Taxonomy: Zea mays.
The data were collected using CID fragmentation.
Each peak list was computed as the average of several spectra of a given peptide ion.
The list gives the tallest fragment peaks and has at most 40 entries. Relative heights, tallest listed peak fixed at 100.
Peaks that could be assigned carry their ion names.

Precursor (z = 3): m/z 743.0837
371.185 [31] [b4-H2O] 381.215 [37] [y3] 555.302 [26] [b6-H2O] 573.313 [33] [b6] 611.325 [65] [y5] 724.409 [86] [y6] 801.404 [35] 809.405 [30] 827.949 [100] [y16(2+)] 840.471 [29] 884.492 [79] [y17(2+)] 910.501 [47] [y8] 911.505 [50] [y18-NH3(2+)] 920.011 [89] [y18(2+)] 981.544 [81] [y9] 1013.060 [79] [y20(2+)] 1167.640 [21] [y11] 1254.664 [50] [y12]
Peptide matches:
1) TTSVAISSLISSVASVLVMHPK [99%]
Formula: C98H171N25O31S
Calculated monoisotopic mass: 2226.2294 Da
Matched intensity: 90%
Order not shown by the fragments: S3-V4, S7-I10, S12-V13, S15-V16, V18-M19, H20-K22